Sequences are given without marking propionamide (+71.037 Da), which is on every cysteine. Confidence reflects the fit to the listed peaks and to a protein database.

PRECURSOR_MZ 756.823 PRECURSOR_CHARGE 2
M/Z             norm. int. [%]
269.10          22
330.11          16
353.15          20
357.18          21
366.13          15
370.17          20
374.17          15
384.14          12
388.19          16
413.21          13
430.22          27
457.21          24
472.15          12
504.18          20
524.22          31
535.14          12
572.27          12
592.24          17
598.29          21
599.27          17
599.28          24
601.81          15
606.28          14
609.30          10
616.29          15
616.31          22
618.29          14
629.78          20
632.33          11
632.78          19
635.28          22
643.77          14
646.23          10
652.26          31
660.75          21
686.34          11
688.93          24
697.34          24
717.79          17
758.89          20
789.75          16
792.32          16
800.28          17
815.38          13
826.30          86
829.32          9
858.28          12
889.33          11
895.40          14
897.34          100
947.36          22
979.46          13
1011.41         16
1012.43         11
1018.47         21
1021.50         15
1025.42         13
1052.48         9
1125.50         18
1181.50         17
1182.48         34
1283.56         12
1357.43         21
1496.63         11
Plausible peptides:
1) ETTGNIACEDCSK (high)
Modified residues: only the fixed ones | Chemical formula: C58H97N17O26S2 | Calculated mass: 1511.6232 Da | Explained intensity: 24% | Cleavages seen: 4 of 12 | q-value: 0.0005 | Protein match: Voltage-dependent calcium channel subunit alpha-2/delta-3 (CACNA2D3, Q8IZS8) | Observed mass: 1511.631 Da | Residues whose order the peaks leave open: E1-T3, G4-I6, E9-K13
Peak identities:
- 897.34: y7+
- 826.30: y6+
- 652.26: y5+
- 598.29: b6-H2O+
- 632.78: y11-H2O++
- 599.27: b6-NH3+
- 1181.50: y10+
- 616.29: b6+

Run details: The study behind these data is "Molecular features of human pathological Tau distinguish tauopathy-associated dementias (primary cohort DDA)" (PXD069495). The sample is from Homo sapiens. Conditions of this sample: material: cerebral cortex; clinical group: Alzheimer disease; extract: sarkosyl-insoluble fraction. Enzyme: trypsin. Instrument for these spectra: timsTOF Pro.